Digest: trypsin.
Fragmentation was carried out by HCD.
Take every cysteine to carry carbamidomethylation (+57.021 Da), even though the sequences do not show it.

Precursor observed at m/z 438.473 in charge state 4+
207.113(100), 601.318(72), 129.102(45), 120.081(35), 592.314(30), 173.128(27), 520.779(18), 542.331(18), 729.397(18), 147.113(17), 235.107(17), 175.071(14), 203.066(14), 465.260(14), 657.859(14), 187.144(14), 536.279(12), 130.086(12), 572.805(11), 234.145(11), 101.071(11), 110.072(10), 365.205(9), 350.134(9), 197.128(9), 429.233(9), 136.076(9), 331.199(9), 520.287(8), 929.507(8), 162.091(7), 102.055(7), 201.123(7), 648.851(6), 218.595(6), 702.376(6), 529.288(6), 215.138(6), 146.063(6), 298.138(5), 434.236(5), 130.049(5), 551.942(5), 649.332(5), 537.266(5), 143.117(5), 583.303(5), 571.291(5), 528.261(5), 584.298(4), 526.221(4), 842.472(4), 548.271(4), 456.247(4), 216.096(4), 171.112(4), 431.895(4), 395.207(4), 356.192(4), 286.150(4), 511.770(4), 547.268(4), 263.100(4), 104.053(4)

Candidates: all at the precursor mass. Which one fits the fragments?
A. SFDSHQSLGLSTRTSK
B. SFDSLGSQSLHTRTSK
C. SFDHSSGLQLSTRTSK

Answer: B
Matched b and y ions by option: 5 for A, 13 for B and 4 for C.

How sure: confident
Peak labels: y1 = 147.113, y2 = 234.145, y6 = 729.397, y6^2+ = 365.205, y7 = 842.472, y8 = 929.507, y8^2+ = 465.260, y9^2+ = 529.288, y10^2+ = 572.805, y11^2+ = 601.318, y12^2+ = 657.859, b2 = 235.107, b3 = 350.134, y1-18 = 129.102, y1-17 = 130.086, y6-18^2+ = 356.192, y9-18^2+ = 520.287, y9-17^2+ = 520.779, y11-18^2+ = 592.314, y12-18^2+ = 648.851, a2 = 207.113, prec^3+ = 584.298, LG-28 internal = 143.117, LG internal = 171.112, SL-28 internal = 173.128, DS-28 internal = 175.071, SL internal = 201.123, DS internal = 203.066, SQ internal = 216.096, FD internal = 263.100, imm Q = 101.071, imm H = 110.072, imm F = 120.081